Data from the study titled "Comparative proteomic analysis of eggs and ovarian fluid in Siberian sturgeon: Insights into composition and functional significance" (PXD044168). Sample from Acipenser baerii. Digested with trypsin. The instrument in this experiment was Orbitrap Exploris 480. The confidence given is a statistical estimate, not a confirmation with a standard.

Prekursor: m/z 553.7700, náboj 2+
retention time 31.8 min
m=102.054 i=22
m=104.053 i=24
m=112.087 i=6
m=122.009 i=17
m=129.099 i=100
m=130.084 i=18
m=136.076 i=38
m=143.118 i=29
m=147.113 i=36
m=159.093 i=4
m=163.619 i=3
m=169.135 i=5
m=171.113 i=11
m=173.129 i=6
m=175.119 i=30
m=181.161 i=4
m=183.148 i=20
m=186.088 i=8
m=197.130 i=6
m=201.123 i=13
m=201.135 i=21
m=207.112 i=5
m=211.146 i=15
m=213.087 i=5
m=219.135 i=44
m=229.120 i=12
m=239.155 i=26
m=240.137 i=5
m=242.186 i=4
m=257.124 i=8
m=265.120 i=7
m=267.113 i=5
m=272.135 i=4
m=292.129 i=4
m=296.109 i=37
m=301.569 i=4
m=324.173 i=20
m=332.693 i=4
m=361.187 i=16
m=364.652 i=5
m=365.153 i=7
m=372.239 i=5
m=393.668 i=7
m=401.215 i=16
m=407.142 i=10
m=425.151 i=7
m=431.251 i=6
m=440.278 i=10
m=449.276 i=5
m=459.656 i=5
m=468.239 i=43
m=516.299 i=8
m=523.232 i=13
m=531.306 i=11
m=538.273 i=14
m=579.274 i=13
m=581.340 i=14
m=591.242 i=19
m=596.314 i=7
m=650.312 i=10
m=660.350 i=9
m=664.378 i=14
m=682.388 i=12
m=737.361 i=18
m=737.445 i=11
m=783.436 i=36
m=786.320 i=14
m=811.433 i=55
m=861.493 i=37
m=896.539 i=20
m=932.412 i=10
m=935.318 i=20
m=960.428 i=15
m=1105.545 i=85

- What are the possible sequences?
  RVPDLTEC(mmts)K, 95%

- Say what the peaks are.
  y1 +K (147.113), y2 +C(mmts) (296.109), y3 +E (425.151), b5 (581.340), b6 +T (682.388), b7 +E (811.433), b8 +C(mmts) (960.428), y3-H2O (407.142), y8-H2O (932.412), b6-H2O (664.378), b6-H2O++ (332.693), a7 (783.436), immonium E (102.054), immonium R-NH3 (112.087)

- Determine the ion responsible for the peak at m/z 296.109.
  The identity of the m/z 296.109 peak is y2: the last 2 residues (CK), charge 1+.

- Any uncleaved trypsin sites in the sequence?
  1 in total, after R1.

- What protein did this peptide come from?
  NADH dehydrogenase [ubiquinone] 1 beta subcomplex subunit 10 (EOD39_1602, A0A444UA14, Acipenser ruthenus), residues 70 to 78 (not unique: other genes encoding it, 1).

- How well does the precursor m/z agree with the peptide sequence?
  The m/z calculates to 553.7703, so the error is -0.5 ppm.